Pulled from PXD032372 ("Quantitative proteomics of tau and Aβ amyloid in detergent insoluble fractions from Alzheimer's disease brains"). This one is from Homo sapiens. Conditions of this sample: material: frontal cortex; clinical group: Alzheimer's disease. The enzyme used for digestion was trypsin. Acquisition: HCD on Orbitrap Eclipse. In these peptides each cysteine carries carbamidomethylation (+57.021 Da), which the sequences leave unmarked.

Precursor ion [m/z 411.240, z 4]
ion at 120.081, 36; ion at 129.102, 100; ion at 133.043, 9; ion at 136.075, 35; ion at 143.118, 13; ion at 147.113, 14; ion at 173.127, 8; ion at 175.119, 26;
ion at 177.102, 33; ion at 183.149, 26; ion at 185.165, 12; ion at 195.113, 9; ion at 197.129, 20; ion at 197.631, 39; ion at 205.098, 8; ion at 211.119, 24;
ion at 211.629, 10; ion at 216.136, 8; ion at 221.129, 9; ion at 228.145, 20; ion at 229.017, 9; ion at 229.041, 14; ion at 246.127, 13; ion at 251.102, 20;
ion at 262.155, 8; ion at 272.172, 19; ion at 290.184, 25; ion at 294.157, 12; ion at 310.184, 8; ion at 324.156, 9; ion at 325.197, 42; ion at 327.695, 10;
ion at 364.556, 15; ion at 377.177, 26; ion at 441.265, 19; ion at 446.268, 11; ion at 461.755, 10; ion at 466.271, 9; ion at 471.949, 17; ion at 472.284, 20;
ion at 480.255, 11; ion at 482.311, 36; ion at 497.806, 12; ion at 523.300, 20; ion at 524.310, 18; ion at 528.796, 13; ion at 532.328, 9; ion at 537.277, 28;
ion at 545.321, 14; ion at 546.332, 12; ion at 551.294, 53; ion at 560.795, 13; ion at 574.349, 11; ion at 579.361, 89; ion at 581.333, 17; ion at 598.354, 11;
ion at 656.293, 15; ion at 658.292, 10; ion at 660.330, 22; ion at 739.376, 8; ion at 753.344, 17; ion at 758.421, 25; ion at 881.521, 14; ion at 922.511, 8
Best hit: ARPPEPLSSKPPLPR
ID confidence: very strong
PTMs: none
Elemental formula: C74H124N22O20
Cleavages seen: 11 of 14
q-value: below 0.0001
From protein: CRACD-like protein (CRACDL, Q6NV74)
Protein positions: 750-764
Organism: Homo sapiens
Precursor neutral mass: 1640.931 Da
Residues the ladder does not order: S8-K10, P12-L13
Ion assignments:
ion at 120.081, 36 (?); ion at 129.102, 100 (?); ion at 133.043, 9 (?); ion at 136.075, 35 (?); ion at 143.118, 13 (?); ion at 147.113, 14 (?); ion at 173.127, 8 (?); ion at 175.119, 26 (y1);
ion at 177.102, 33 (?); ion at 183.149, 26 (?); ion at 185.165, 12 (?); ion at 195.113, 9 (?); ion at 197.129, 20 (?); ion at 197.631, 39 (?); ion at 205.098, 8 (?); ion at 211.119, 24 (b2-NH3);
ion at 211.629, 10 (b4 2+); ion at 216.136, 8 (?); ion at 221.129, 9 (?); ion at 228.145, 20 (b2); ion at 229.017, 9 (?); ion at 229.041, 14 (?); ion at 246.127, 13 (?); ion at 251.102, 20 (?);
ion at 262.155, 8 (?); ion at 272.172, 19 (y2); ion at 290.184, 25 (y5 2+); ion at 294.157, 12 (?); ion at 310.184, 8 (?); ion at 324.156, 9 (int(PPE)); ion at 325.197, 42 (b3); ion at 327.695, 10 (?);
ion at 364.556, 15 (y10 3+); ion at 377.177, 26 (?); ion at 441.265, 19 (y8 2+); ion at 446.268, 11 (?); ion at 461.755, 10 (?); ion at 466.271, 9 (?); ion at 471.949, 17 (?); ion at 472.284, 20 (?);
ion at 480.255, 11 (int(RPPE)); ion at 482.311, 36 (y4); ion at 497.806, 12 (y9 2+); ion at 523.300, 20 (a5); ion at 524.310, 18 (y14 3+); ion at 528.796, 13 (?); ion at 532.328, 9 (?); ion at 537.277, 28 (?);
ion at 545.321, 14 (?); ion at 546.332, 12 (y10 2+); ion at 551.294, 53 (b5); ion at 560.795, 13 (?); ion at 574.349, 11 (?); ion at 579.361, 89 (y5); ion at 581.333, 17 (?); ion at 598.354, 11 (?);
ion at 656.293, 15 (?); ion at 658.292, 10 (?); ion at 660.330, 22 (?); ion at 739.376, 8 (?); ion at 753.344, 17 (?); ion at 758.421, 25 (?); ion at 881.521, 14 (y8); ion at 922.511, 8 (?)